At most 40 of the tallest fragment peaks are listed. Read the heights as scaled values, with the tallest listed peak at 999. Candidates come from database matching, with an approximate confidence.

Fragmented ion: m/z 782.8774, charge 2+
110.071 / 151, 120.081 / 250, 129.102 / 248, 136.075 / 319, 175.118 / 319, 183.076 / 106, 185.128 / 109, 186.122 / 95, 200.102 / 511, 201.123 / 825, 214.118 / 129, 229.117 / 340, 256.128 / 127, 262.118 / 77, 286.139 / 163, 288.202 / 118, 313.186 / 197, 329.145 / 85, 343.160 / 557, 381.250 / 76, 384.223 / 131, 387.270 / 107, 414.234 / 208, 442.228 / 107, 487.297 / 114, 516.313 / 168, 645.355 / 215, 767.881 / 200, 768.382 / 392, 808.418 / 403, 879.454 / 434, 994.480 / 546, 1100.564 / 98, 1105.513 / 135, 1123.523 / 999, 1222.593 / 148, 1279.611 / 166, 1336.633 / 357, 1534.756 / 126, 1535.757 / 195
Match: DLGGVEDAYEEVLR
Est. probability: 0.99
Error: -0.9 ppm; Intensity explained: 67%; Neutral mass: 1563.740 Da; Order not fixed by the main ion series: D1-L2
Annotated peaks: y1 = 175.118; y2 = 288.202; y3 = 387.270; y4 = 516.313; y5 = 645.355; y6 = 808.418; y7 = 879.454; y8 = 994.480; y9 = 1123.523; y10 = 1222.593; y11 = 1279.611; y12 = 1336.633; b2 = 229.117; b3 = 286.139; b4 = 343.160; b5 = 442.228; y9-18 = 1105.513; a2 = 201.123; a5 = 414.234; internal GGV = 214.118; imm. Y = 136.075

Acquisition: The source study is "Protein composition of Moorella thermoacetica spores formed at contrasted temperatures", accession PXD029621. Sample species: Moorella thermoacetica ATCC 39073. Sample details: strain: ATCC 39073; material: spores; treatment: sporulation at 55 °C; medium: meat liver agar; extract: total spore protein extract. Digest: trypsin. Acquisition: HCD on Exactive Plus.